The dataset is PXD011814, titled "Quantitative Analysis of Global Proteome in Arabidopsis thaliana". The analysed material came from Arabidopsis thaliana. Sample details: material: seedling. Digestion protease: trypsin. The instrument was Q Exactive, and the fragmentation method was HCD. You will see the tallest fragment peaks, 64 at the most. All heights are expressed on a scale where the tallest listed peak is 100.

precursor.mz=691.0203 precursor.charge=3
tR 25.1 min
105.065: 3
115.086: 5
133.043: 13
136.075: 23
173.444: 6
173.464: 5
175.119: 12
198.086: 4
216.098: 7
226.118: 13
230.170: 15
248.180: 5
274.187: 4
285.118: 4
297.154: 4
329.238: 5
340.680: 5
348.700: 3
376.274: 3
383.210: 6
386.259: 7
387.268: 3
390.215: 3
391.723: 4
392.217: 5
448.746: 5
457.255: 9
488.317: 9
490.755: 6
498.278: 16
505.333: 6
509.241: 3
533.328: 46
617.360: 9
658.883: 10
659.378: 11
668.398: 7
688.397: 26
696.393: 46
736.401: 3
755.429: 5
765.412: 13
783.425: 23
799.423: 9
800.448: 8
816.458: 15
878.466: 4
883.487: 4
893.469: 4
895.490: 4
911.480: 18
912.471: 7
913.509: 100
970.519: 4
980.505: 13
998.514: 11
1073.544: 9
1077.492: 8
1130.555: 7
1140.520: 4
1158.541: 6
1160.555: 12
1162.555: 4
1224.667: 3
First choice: [TMT6plex]-VGFYSQSC[Carbamidomethyl]PQAETIVR (confidence 99%)
Elemental formula: C88[13C]4H144N23[15N]O28S
Monoisotopic mass: 2070.0407 Da
Explained intensity: 77%
Bond coverage: 15 of 15
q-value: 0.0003
Source protein: Peroxidase 57 (PER57, Q43729)
Residues: 26-41
Precursor neutral mass: 2070.039 Da
Assignments: 913.509 is y8; 533.328 is b3; 696.393 is b4; 688.397 is y6; 783.425 is b5; 136.075 is Y immonium; 911.480 is b6; 816.458 is y7; 230.170 is cleaved tag; 226.118 is int PQ; 765.412 is b5-H2O; 133.043 is C(cam) immonium; 980.505 is b7-H2O; 175.119 is y1; 998.514 is b7; 617.360 is y5; 457.255 is y8++; 1073.544 is y9; 488.317 is y4; 799.423 is y7-NH3; 668.398 is a4; 1130.555 is a8; 216.098 is int SQ; 386.259 is b2; 1158.541 is b8; 505.333 is a3; 448.746 is y8-NH3++; 755.429 is a5; 329.238 is b1; 883.487 is a6; 297.154 is int PQA; 198.086 is int SQ-H2O; 895.490 is y8-H2O; 274.187 is y2; 970.519 is a7; 893.469 is b6-H2O; 387.268 is y3